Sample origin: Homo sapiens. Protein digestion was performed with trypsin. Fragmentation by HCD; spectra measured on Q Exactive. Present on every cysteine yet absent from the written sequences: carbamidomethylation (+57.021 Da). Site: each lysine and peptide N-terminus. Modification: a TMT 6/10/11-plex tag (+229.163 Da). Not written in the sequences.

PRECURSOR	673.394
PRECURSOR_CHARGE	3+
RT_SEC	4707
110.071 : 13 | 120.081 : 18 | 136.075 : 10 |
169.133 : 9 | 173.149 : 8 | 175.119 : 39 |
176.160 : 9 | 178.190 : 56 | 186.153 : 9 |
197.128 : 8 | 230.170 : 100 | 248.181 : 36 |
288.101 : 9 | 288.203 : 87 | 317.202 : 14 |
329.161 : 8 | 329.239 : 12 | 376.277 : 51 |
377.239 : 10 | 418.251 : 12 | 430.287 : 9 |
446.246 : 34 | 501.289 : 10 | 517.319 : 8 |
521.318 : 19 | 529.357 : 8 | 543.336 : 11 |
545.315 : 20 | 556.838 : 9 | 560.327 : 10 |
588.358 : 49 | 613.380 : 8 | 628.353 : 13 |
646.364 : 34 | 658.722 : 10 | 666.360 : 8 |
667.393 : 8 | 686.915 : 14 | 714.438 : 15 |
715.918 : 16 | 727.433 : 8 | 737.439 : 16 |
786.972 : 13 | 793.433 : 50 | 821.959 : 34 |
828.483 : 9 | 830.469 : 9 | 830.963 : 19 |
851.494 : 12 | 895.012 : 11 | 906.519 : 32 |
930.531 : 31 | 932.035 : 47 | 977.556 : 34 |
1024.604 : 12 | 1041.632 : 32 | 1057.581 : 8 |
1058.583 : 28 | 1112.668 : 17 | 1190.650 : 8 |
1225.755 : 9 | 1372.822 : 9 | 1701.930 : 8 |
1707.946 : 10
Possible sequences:
1) SEVTFLAPVTRPDK (prob. 99%)
Modifications: only the fixed ones
Elemental formula: C86[13C]8H154N20[15N]2O26
Share of listed intensity explained: 57%
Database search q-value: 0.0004
Source protein: Oxaloacetate tautomerase FAHD2A, mitochondrial (FAHD2A, Q96GK7)
Position in protein: 94-107
Measured neutral mass: 2017.160 Da
Fragment matches:
230.170,whole tag
376.277,y1
793.433,b5
588.358,y3
821.959,b13²⁺
977.556,b7
646.364,b4
446.246,b2
906.519,b6
1041.632,y7
545.315,b3
521.318,y7²⁺
120.081,imm. F
1112.668,y8
737.439,y11²⁺
715.918,b11²⁺
317.202,b1
686.915,y10²⁺
628.353,b4-H2O
786.972,y12²⁺
1024.604,y7-NH3
418.251,a2
851.494,y13²⁺
1372.822,y10
828.483,y5-NH3
169.133,internal PV-CO
1225.755,y9
556.838,y8²⁺
727.433,y4-NH3
197.128,internal PV
517.319,a3
613.380,y9²⁺
666.360,internal PVTRPD
667.393,precursor-H2O³⁺